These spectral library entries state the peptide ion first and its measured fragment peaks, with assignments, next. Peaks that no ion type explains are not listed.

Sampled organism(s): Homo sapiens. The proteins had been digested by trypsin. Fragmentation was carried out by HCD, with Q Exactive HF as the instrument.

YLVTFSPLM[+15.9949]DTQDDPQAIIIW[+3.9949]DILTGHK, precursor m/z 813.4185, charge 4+
#1 101.072 = 18 Imm-Q
#2 110.072 = 13 Imm-H
#3 120.081 = 57 Imm-F
#4 129.102 = 12 y1-H2O
#5 130.087 = 11 y1-NH3
#6 136.076 = 100 Imm-Y
#7 147.114 = 24 y1
#8 159.092 = 13 Imm-W
#9 187.145 = 10 int LT-CO
#10 199.181 = 14 int II-CO
#11 201.124 = 24 int VT
#12 211.145 = 9 int PL
#13 215.140 = 11 int LT
#14 226.119 = 29 int PQ
#15 227.176 = 11 int II
#16 249.161 = 85 a2
#17 277.156 = 77 b2
#18 297.157 = 21 int PQA
#19 341.194 = 9 y3
#20 358.178 = 10 int PLM[+15.9949]
#21 376.227 = 11 b3
#22 410.242 = 13 int PQAI
#23 442.242 = 17 y4
#24 473.205 = 12 int PLM[+15.9949]D
#25 555.326 = 14 y5
#26 668.411 = 12 y6
#27 693.364 = 11 b6-H2O
#28 711.375 = 9 b6
#29 783.446 = 23 y7
#30 973.514 = 35 y8
#31 1086.603 = 46 y9
#32 1199.686 = 40 y10
#33 1312.772 = 19 y11
#34 1383.808 = 11 y12
Confidence: probable

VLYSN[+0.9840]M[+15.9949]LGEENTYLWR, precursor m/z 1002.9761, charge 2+
#1 136.076 = 64 Imm-Y
#2 175.120 = 40 y1
#3 185.166 = 45 a2
#4 213.160 = 57 b2
#5 350.103 = 18 int SN[+0.9840]M[+15.9949]
#6 361.200 = 40 y2
#7 474.283 = 31 y3
#8 637.344 = 15 y4
#9 738.394 = 12 y5
#10 852.441 = 21 y6
#11 981.488 = 36 y7
#12 1110.520 = 24 y8
#13 1167.548 = 100 y9
#14 1280.639 = 62 y10
#15 1427.651 = 13 y11
#16 1478.690 = 16 y12-CH4SO
#17 1542.687 = 15 y12
#18 1565.721 = 17 y13-CH4SO
#19 1629.712 = 15 y13
#20 1630.724 = 19 y13 iso1
Confidence: confident